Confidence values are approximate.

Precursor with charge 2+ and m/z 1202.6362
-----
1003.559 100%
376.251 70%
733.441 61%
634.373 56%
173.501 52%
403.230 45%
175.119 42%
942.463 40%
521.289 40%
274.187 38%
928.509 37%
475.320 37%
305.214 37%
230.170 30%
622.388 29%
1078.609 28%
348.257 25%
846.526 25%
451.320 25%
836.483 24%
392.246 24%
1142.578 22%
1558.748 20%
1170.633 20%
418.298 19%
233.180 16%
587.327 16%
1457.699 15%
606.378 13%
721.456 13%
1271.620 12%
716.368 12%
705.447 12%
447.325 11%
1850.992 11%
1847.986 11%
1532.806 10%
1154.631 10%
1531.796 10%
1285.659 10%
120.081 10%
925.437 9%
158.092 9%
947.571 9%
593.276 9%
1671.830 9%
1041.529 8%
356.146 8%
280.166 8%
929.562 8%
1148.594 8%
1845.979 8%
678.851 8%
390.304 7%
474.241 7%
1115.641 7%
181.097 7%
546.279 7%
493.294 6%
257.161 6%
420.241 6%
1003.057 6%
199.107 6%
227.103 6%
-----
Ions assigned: 175.119 y1 +R, 474.241 y4 +QNG, 587.327 y5 +L, 716.368 y6 +E, 942.463 y8 +PE, 1041.529 y9 +V, 1142.578 y10 +T, 1271.620 y11 +E, 1457.699 y12 +W, 1558.748 y13 +T, 1671.830 y14 +I, 392.246 b1 +(tmtpro)-S, 521.289 b2 +E, 634.373 b3 +L, 733.441 b4 +V, 846.526 b5 +I, 947.571 b6 +T, 158.092 y1-NH3, 925.437 y8-NH3, 929.562 b6-H2O, 1115.641 b7-H2O, 493.294 a2, 606.378 a3, 705.447 a4, 356.146 int PEE, 305.214 whole tag
Leading candidate: (tmtpro)-SELVITWETVPEELQNGR
Est. probability: 0.99
Not ruled out: none close
Modifications: a TMTpro tag on the N-terminus
Explained intensity: 40%
Protein match: Contactin-4 (Cntn4, Q62845)
Location: 714-731
Measured neutral mass: 2403.258 Da
Residues the ladder does not order: P11-E12, Q15-G17

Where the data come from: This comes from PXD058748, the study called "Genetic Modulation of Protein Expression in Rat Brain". The sample was obtained from Rattus norvegicus. Conditions of this sample: material: whole brain. Digestion enzyme: trypsin. MS/MS on Orbitrap Fusion, fragmentation by HCD.